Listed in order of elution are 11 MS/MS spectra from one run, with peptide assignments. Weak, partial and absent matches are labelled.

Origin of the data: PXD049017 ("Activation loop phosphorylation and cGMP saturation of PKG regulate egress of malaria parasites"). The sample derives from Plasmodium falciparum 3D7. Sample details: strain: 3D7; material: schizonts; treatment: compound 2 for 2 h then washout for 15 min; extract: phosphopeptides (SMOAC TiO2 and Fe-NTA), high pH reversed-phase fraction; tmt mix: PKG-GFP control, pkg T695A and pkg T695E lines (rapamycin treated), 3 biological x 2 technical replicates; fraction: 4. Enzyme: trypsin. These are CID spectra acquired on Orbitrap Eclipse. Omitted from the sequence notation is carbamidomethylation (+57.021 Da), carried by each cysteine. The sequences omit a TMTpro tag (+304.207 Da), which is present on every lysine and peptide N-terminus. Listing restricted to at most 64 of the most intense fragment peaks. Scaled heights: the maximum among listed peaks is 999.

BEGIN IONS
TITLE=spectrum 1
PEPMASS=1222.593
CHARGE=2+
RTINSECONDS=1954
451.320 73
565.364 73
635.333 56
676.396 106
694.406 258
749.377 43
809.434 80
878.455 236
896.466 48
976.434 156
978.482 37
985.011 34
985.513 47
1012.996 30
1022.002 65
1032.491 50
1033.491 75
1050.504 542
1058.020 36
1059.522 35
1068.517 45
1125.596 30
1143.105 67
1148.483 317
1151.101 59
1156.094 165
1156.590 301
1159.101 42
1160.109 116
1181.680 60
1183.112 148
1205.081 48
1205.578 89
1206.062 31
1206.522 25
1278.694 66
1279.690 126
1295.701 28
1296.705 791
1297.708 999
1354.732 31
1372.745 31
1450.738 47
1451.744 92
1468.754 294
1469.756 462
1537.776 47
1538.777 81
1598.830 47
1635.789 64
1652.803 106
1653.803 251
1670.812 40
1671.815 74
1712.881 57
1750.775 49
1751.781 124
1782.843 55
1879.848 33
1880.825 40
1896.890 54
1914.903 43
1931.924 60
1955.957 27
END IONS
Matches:
  SNENKN(+0.98)GDS(+79.97)DENK, probability 0.90
Mods: deamidation on N6 and phosphorylation on S9 | Monoisotopic mass: 2443.1686 Da | Cleavages seen: 9 of 12 | Protein match: THUMP domain-containing protein (PF3D7_1249100, Q8I4U3) | Order taken from the database: S1-E3, G7-D8
Matched peaks:
m/z 451.32: y1
m/z 565.36: y2
m/z 635.33: b3
m/z 676.40: y3-H2O
m/z 694.41: y3
m/z 749.38: b4
m/z 809.43: y4
m/z 878.46: y5-H3PO4
m/z 976.43: y5
m/z 1050.50: y7-H3PO4
m/z 1148.48: y7
m/z 1181.68: b5
m/z 1278.69: b6-H2O
m/z 1279.69: b6-NH3
m/z 1296.71: b6
m/z 1297.71: b6 isotope
m/z 1450.74: b8-H2O
m/z 1468.75: b8
m/z 1469.76: b8 isotope
m/z 1537.78: b9-H3PO4
m/z 1538.78: b9-H3PO4 isotope
m/z 1652.80: b10-H3PO4
m/z 1750.78: b10

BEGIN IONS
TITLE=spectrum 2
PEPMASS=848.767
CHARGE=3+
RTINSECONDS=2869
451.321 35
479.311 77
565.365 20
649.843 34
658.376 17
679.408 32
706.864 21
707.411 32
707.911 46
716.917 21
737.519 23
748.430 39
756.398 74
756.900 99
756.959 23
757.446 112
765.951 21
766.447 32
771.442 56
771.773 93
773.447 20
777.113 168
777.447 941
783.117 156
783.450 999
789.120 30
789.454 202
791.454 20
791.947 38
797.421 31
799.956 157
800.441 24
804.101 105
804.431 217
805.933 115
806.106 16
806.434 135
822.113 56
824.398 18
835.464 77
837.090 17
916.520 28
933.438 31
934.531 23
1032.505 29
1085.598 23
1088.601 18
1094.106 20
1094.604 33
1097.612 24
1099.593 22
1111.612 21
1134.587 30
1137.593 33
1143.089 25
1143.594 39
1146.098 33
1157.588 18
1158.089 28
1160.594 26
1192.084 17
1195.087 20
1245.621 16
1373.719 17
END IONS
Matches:
  KHT(+79.97)NENVVS(+79.97)SNNK as its M+1 isotope, probability 0.55
  KHT(+79.97)NENVVSS(+79.97)NNK as its M+1 isotope, probability 0.30
Same sequence; the site is what is uncertain.
Protein match: Uncharacterized protein (PF3D7_0704300, A0A143ZVW7)
Matched peaks (best match):
m/z 451.32: y1
m/z 479.31: b3-H3PO4²⁺
m/z 565.37: y2
m/z 649.84: b5²⁺
m/z 679.41: y3
m/z 706.86: b6²⁺
m/z 707.41: b7-H3PO4²⁺
m/z 707.91: b7-H3PO4²⁺ isotope
m/z 737.52: b1
m/z 748.43: y4-H2O
m/z 756.40: b7²⁺
m/z 756.90: b7²⁺ isotope
m/z 766.45: y4
m/z 797.42: b8-NH3²⁺
m/z 805.93: b8²⁺
m/z 806.43: b8²⁺ isotope
m/z 835.46: y5-H3PO4
m/z 933.44: y5
m/z 934.53: y6-H3PO4
m/z 1032.51: y6
m/z 1245.62: y8

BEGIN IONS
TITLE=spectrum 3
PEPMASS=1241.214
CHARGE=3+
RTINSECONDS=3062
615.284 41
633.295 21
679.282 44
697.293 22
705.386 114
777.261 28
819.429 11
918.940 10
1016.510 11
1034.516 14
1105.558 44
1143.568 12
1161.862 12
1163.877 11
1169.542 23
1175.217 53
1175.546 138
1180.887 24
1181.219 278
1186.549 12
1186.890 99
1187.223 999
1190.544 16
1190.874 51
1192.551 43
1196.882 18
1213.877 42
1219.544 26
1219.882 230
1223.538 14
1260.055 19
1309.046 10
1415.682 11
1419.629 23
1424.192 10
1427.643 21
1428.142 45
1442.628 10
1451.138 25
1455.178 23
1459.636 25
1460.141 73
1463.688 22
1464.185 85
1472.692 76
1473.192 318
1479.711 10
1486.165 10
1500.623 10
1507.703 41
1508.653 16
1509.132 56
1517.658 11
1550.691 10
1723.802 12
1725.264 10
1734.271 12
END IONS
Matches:
  REDNNTAPYNSGVNLSSSSNFRNDSSS(+79.97)NM(+15.99)R as its M+1 isotope, probability 0.10
  REDNNTAPYNSGVNLSSSSNFRN(+0.98)DS(+79.97)SSNM(+15.99)R, probability 0.10
  REDNNTAPYNSGVNLSSSSN(+0.98)FRNDS(+79.97)SSNM(+15.99)R, probability 0.10
  REDNNTAPYNSGVNLSSSSNFRNDSS(+79.97)SNM(+15.99)R as its M+1 isotope, probability 0.10
  anything else, probability 0.60
Matched peaks (best match):
m/z 679.28: y6-H3PO4
m/z 705.39: b3
m/z 777.26: y6
m/z 819.43: b4
m/z 918.94: b14²⁺
m/z 1016.51: b6-H2O
m/z 1034.52: b6
m/z 1105.56: b7
m/z 1219.54: precursor-CH4SO³⁺
m/z 1219.88: precursor-CH4SO³⁺ isotope
m/z 1459.64: y27-H3PO4²⁺
m/z 1460.14: y27-H3PO4²⁺ isotope
m/z 1463.69: b24-H2O²⁺
m/z 1464.19: b24-NH3²⁺
m/z 1472.69: b24²⁺
m/z 1473.19: b24²⁺ isotope
m/z 1479.71: b10
m/z 1507.70: b25-NH3²⁺

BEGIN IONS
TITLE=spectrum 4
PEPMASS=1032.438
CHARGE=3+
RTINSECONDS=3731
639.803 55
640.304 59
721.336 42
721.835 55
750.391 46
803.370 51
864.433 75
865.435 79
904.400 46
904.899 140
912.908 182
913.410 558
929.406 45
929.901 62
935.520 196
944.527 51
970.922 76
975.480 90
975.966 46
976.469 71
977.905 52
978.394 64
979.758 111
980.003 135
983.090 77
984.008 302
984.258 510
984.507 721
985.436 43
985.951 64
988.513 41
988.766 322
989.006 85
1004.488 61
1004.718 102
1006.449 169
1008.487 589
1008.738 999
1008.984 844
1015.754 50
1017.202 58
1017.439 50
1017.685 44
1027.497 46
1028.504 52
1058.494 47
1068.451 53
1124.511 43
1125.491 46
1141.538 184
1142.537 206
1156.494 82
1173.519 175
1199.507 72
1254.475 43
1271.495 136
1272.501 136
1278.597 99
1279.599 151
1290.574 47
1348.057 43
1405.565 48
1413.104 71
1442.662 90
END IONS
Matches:
  NNS(+79.97)NNNNN(+0.98)GYYYHNYNNGYQIR, probability 0.85
  anything else, probability 0.15
Mods: phosphorylation on S3 and deamidation on N8 | Monoisotopic mass: 3094.2916 Da | Cleavages seen: 7 of 21 | Protein match: Protein serine/threonine kinase-1 (PF3D7_1445400, Q8IL19) | Order taken from the database: N1-N8, G9-Y11, N17-R22
Matched peaks:
m/z 639.80: y10²⁺
m/z 640.30: y10²⁺ isotope
m/z 721.34: y11²⁺
m/z 721.84: y11²⁺ isotope
m/z 750.39: y6
m/z 864.43: y7
m/z 865.44: y7 isotope
m/z 904.40: y14-NH3²⁺
m/z 912.91: y14²⁺
m/z 1027.50: y8
m/z 1028.50: y8 isotope
m/z 1058.49: b7-H3PO4
m/z 1124.51: y9-NH3
m/z 1141.54: y9
m/z 1142.54: y9 isotope
m/z 1173.52: b8-H3PO4
m/z 1254.48: b8-NH3
m/z 1271.50: b8
m/z 1272.50: b8 isotope
m/z 1278.60: y10
m/z 1279.60: y10 isotope

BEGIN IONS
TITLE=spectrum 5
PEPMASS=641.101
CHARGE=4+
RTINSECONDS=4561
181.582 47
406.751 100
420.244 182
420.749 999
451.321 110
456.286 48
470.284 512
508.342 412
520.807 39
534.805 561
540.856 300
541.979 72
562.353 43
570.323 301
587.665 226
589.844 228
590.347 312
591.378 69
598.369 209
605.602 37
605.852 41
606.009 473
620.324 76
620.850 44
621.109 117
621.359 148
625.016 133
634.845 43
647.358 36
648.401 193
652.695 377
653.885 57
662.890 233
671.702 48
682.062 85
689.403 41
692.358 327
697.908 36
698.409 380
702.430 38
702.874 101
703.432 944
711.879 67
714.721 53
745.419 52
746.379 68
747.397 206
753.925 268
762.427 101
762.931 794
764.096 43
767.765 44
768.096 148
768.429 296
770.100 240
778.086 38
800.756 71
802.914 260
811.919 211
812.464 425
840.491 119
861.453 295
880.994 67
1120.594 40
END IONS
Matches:
  N(+0.98)GILHVEAEDKGT(+79.97)GK, probability 0.90
Mods: deamidation on N1 and phosphorylation on T13 | Monoisotopic mass: 2560.3720 Da | Cleavages seen: 13 of 14 | Order taken from the database: G2-I3
Matched peaks:
m/z 420.24: b1
m/z 420.75: b5²⁺
m/z 451.32: y1
m/z 470.28: b6²⁺
m/z 508.34: y2
m/z 534.81: b7²⁺
m/z 540.86: y5-H3PO4²⁺
m/z 562.35: a3
m/z 570.32: b8²⁺
m/z 589.84: y5²⁺
m/z 590.35: b3
m/z 591.38: y3-H3PO4
m/z 598.37: y6-H3PO4²⁺
m/z 606.01: b11³⁺
m/z 620.32: y11³⁺
m/z 625.02: b12³⁺
m/z 634.85: b9²⁺
m/z 647.36: y6²⁺
m/z 648.40: y4-H3PO4
m/z 662.89: y7-H3PO4²⁺
m/z 692.36: b10²⁺
m/z 698.41: y8-H3PO4²⁺
m/z 702.87: y7-H2O²⁺
m/z 703.43: b4
m/z 711.88: y7²⁺
m/z 714.72: y14³⁺
m/z 746.38: y4
m/z 747.40: y8²⁺
m/z 762.93: y9-H3PO4²⁺
m/z 802.91: y9-H2O²⁺
m/z 811.92: y9²⁺
m/z 812.46: y10-H3PO4²⁺
m/z 840.49: b5
m/z 861.45: y10²⁺
m/z 880.99: y11-H3PO4²⁺

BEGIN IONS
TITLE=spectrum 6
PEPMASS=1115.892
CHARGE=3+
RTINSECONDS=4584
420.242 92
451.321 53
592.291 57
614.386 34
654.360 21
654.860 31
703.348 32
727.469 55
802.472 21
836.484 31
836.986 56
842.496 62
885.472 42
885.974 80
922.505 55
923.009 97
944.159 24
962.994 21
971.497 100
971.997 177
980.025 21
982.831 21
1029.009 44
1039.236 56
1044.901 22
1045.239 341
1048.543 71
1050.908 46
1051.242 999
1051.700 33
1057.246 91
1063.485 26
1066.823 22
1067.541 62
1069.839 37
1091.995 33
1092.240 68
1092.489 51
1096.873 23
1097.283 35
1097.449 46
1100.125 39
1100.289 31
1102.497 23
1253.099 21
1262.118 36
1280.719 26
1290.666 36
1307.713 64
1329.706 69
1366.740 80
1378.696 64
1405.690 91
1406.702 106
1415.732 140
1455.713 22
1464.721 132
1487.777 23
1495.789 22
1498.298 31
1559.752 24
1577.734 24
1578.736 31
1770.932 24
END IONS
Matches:
  N(+0.98)GDS(+79.97)VKNGDS(+79.97)VKNDDIYK, probability 0.80
  anything else, probability 0.20
Matched peaks:
m/z 420.24: b1
m/z 451.32: y1
m/z 592.29: b3
m/z 614.39: y2
m/z 727.47: y3
m/z 836.48: y9-H3PO4²⁺
m/z 836.99: y9-H3PO4²⁺ isotope
m/z 842.50: y4
m/z 885.47: y9²⁺
m/z 885.97: y9²⁺ isotope
m/z 922.51: y11-H3PO4²⁺
m/z 923.01: y11-H3PO4²⁺ isotope
m/z 971.50: y11²⁺
m/z 972.00: y11²⁺ isotope
m/z 1290.67: b6

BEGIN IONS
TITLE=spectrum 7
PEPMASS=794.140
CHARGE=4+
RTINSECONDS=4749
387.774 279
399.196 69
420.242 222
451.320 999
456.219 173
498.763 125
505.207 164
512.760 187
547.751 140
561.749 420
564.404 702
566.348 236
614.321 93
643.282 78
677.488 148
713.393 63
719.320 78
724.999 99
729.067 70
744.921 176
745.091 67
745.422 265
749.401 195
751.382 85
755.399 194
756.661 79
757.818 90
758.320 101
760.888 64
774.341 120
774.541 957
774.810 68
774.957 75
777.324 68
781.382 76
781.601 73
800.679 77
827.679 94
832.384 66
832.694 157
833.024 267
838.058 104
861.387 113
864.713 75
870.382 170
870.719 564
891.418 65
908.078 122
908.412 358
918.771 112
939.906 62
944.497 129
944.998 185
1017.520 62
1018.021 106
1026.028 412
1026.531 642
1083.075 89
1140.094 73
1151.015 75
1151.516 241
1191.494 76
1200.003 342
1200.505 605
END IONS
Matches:
  DGHS(+79.97)NNIYNDNIHYNNEPLLK as its M+1 isotope, probability 0.98
Mods: phosphorylation on S4 | Monoisotopic mass: 3171.5272 Da | Cleavages seen: 11 of 20 | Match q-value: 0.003 | Protein match: Uncharacterized protein (PF3D7_0613600, C6KSX8) | Order taken from the database: G2-H3, S4-N6, N9-D10, N11-H13, Y14-E17
Matched peaks:
m/z 387.77: y4²⁺
m/z 399.20: b5-H3PO4²⁺
m/z 420.24: b1
m/z 451.32: y1
m/z 456.22: b6-H3PO4²⁺
m/z 505.21: b6²⁺
m/z 512.76: b7-H3PO4²⁺
m/z 561.75: b7²⁺
m/z 564.40: y2
m/z 614.32: b3
m/z 643.28: b8²⁺
m/z 677.49: y3
m/z 757.82: b10²⁺
m/z 758.32: b10²⁺ isotope
m/z 774.54: y4
m/z 832.69: b18³⁺
m/z 833.02: b18³⁺ isotope
m/z 870.38: b19³⁺
m/z 870.72: b19³⁺ isotope
m/z 908.08: b20³⁺
m/z 908.41: b20³⁺ isotope
m/z 939.91: b13²⁺
m/z 944.50: y13²⁺
m/z 945.00: y13²⁺ isotope
m/z 1017.52: y14-NH3²⁺
m/z 1018.02: y14-NH3²⁺ isotope
m/z 1026.03: y14²⁺
m/z 1026.53: y14²⁺ isotope
m/z 1151.02: b17-H3PO4²⁺
m/z 1151.52: b17-H3PO4²⁺ isotope
m/z 1191.49: b17-NH3²⁺
m/z 1200.00: b17²⁺
m/z 1200.51: b17²⁺ isotope

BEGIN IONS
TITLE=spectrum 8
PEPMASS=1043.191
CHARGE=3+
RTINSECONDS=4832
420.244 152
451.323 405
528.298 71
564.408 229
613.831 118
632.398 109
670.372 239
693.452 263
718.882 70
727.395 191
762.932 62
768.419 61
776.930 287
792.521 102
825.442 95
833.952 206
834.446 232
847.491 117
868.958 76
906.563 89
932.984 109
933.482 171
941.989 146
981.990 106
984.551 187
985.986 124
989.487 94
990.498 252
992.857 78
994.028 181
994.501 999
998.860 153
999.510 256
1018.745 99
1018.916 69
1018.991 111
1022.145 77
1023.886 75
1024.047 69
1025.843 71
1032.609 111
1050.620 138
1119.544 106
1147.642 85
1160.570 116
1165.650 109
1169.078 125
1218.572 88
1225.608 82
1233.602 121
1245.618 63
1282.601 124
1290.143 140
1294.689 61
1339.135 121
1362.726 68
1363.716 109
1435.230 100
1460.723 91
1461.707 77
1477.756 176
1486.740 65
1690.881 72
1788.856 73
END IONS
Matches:
  DVITNHAGNINVNSEN(+0.98)GS(+79.97)NVEIK, probability 0.90
Mods: deamidation on N16 and phosphorylation on S18 | Monoisotopic mass: 3126.5480 Da | Cleavages seen: 17 of 22 | Protein match: RNA-binding protein, putative (PF3D7_1110400, Q8IIQ7) | Order taken from the database: V2-I3, T4-N5, G8-N9, S14-E15, G17-S18
Matched peaks:
m/z 420.24: b1
m/z 451.32: y1
m/z 528.30: b7²⁺
m/z 564.41: y2
m/z 613.83: b9²⁺
m/z 632.40: b3
m/z 670.37: b10²⁺
m/z 693.45: y3
m/z 718.88: b11-NH3²⁺
m/z 727.40: b11²⁺
m/z 768.42: b12-NH3²⁺
m/z 776.93: b12²⁺
m/z 792.52: y4
m/z 825.44: b13-NH3²⁺
m/z 833.95: b13²⁺
m/z 847.49: b5
m/z 868.96: b14-NH3²⁺
m/z 906.56: y5
m/z 932.98: b15-H2O²⁺
m/z 933.48: b15-NH3²⁺
m/z 941.99: b15²⁺
m/z 984.55: b6
m/z 990.50: b16-H2O²⁺
m/z 999.51: b16²⁺
m/z 1032.61: y7-H3PO4
m/z 1119.54: b19-H3PO4²⁺
m/z 1147.64: y8-H3PO4
m/z 1169.08: b20-H3PO4²⁺
m/z 1233.60: b21-H3PO4²⁺
m/z 1245.62: y8
m/z 1282.60: b21²⁺
m/z 1290.14: b22-H3PO4²⁺
m/z 1339.14: b22²⁺
m/z 1363.72: y10-H3PO4
m/z 1477.76: y11-H3PO4
m/z 1690.88: y13-H3PO4
m/z 1788.86: y13

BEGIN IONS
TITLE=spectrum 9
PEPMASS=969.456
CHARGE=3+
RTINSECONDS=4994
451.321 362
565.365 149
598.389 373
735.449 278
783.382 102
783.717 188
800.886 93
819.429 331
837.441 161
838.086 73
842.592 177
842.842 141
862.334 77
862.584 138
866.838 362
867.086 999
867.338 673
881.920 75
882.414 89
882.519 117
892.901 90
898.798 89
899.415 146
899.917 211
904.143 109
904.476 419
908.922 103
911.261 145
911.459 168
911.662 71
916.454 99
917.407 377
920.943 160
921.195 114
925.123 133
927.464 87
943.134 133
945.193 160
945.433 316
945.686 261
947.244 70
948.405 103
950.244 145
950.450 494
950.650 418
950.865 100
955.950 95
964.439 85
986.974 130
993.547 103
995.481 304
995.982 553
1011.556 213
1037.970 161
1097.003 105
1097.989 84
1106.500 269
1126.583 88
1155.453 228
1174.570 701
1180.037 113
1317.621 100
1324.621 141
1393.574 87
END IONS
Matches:
  S(+79.97)RSSN(+0.98)NIYTNEEDEFHFK, probability 0.90
Mods: phosphorylation on S1 and deamidation on N5 | Monoisotopic mass: 2905.3417 Da | Cleavages seen: 8 of 17 | Protein match: Novel putative transporter 1, putative (PF3D7_0104800, Q8I291) | Order taken from the database: S1-N5, N6-I7, Y8-E12
Matched peaks:
m/z 451.32: y1
m/z 598.39: y2
m/z 735.45: y3
m/z 819.43: b5-H3PO4
m/z 881.92: y11²⁺
m/z 882.41: y11²⁺ isotope
m/z 882.52: y4
m/z 899.42: b13-H3PO4²⁺
m/z 899.92: b13-H3PO4²⁺ isotope
m/z 917.41: b5
m/z 948.41: b13²⁺
m/z 986.97: y13-NH3²⁺
m/z 993.55: y5-H2O
m/z 995.48: y13²⁺
m/z 995.98: y13²⁺ isotope
m/z 1011.56: y5
m/z 1126.58: y6

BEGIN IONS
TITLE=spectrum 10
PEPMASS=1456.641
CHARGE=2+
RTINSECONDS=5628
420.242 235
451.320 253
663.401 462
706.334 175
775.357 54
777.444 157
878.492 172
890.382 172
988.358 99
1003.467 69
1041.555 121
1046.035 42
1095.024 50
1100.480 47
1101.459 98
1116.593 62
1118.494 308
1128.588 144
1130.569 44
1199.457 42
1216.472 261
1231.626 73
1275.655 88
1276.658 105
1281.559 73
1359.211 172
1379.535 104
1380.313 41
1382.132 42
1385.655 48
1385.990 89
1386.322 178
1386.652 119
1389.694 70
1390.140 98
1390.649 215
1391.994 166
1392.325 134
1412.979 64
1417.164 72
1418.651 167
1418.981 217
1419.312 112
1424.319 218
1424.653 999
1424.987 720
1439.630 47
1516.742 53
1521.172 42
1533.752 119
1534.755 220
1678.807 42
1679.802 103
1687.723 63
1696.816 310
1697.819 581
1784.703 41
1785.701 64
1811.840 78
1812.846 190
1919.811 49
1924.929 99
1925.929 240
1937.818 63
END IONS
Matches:
  N(+0.98)GNDS(+79.97)DIDYGSNFSYTNPDK, probability 0.90
Mods: deamidation on N1 and phosphorylation on S5 | Monoisotopic mass: 2911.2682 Da | Cleavages seen: 14 of 19 | Protein match: Oocyst rupture protein 1, putative (PF3D7_1146600, Q8IHQ2) | Order taken from the database: G2-D4, S5-D6, G10-S11, P18-D19
Matched peaks:
m/z 420.24: b1
m/z 451.32: y1
m/z 663.40: y3
m/z 706.33: b4
m/z 775.36: b5-H3PO4
m/z 777.44: y4
m/z 878.49: y5
m/z 890.38: b6-H3PO4
m/z 988.36: b6
m/z 1003.47: b7-H3PO4
m/z 1041.56: y6
m/z 1118.49: b8-H3PO4
m/z 1128.59: y7
m/z 1216.47: b8
m/z 1275.66: y8
m/z 1276.66: y8 isotope
m/z 1281.56: b9-H3PO4
m/z 1379.54: b9
m/z 1389.69: y9
m/z 1533.75: y11
m/z 1534.76: y11 isotope
m/z 1678.81: y12-H2O
m/z 1679.80: y12-NH3
m/z 1696.82: y12
m/z 1697.82: y12 isotope
m/z 1784.70: b13
m/z 1785.70: b13 isotope
m/z 1811.84: y13
m/z 1924.93: y14

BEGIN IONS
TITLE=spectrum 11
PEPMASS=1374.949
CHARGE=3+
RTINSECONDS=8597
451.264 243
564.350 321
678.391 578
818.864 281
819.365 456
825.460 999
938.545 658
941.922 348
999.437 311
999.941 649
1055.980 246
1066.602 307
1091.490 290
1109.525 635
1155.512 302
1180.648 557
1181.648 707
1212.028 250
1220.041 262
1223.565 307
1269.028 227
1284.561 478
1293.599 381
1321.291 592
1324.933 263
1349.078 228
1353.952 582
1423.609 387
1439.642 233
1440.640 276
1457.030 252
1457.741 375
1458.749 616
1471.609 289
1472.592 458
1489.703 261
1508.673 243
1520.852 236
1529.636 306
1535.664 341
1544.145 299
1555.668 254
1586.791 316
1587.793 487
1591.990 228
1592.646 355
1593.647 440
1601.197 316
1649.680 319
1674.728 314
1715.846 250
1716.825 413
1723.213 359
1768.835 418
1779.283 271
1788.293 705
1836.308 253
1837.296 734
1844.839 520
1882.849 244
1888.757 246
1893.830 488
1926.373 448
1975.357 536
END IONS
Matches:
  HIM(+15.99)EYDNSENTIDDLS(+79.97)EEENYNQLFNLLYR as its M+1 isotope, probability 0.95
Mods: oxidation on M3 and phosphorylation on S16 | Monoisotopic mass: 4120.8210 Da | Cleavages seen: 16 of 29 | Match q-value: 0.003 | Protein match: Plasmodium RESA N-terminal domain-containing protein (PF3D7_1102500, Q8IIX5) | Order taken from the database: H1-D6, S8-E9, N10-D13, S16-E17, N20-Y21, L28-R30
Matched peaks:
m/z 451.26: y3
m/z 564.35: y4
m/z 678.39: y5
m/z 818.86: b11-H2O²⁺
m/z 819.37: b11-NH3²⁺
m/z 825.46: y6
m/z 938.55: y7
m/z 941.92: b13²⁺
m/z 999.44: b14²⁺
m/z 999.94: b14²⁺ isotope
m/z 1055.98: b15²⁺
m/z 1066.60: y8
m/z 1109.53: b6
m/z 1180.65: y9
m/z 1181.65: y9 isotope
m/z 1223.57: b7
m/z 1439.64: b9
m/z 1440.64: b9 isotope
m/z 1457.74: y11
m/z 1458.75: y11 isotope
m/z 1471.61: b21²⁺
m/z 1535.66: b10-H2O
m/z 1555.67: y25-H2O²⁺
m/z 1586.79: y12
m/z 1587.79: y12 isotope
m/z 1592.65: b23²⁺
m/z 1715.85: y13
m/z 1882.85: b13